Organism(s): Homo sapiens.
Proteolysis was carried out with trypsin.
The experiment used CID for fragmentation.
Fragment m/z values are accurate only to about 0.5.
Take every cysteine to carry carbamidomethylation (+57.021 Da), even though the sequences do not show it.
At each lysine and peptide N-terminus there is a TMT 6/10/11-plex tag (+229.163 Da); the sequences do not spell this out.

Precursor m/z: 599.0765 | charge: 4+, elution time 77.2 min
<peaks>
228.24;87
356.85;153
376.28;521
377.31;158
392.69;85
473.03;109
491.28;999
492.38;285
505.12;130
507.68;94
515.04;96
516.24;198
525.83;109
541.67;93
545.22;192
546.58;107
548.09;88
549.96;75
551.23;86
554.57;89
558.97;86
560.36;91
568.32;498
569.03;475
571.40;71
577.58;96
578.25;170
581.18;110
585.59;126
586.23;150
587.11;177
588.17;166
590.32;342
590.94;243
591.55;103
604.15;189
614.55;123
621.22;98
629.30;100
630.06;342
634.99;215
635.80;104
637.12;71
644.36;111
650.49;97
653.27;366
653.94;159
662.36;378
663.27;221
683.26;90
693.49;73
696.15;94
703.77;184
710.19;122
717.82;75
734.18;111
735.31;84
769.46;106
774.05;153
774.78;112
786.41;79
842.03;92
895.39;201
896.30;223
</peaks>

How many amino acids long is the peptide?
17 amino acid residues.

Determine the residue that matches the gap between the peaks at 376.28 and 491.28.
Spacing 115.00 -> aspartate (D), residue mass 115.03.

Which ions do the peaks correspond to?
mz,ion
376.28,y1 +K
491.28,y2 +D
630.06,y9 2+
662.36,b4
568.32,b8 2+
653.27,b10 2+ +AV
717.82,b11 2+ +Q
774.05,b12 2+ +I
895.39,b14 2+ +NE
604.15,b9 2+ or y3
644.36,b4-H2O or b10-H2O 2+
377.31,y1 M+1
492.38,y2 M+1

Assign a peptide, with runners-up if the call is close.
EGVFPDNFAVQINELDK
Probability: 99%

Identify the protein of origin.
CD2-associated protein (CD2AP, Q9Y5K6), residues 317 to 333.

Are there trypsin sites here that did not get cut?
Missed sites: 0.

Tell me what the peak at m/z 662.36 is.
That peak, m/z 662.36, is b4: the first 4 residues (EGVF), charge 1+.

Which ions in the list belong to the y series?
y1, y2 and y9.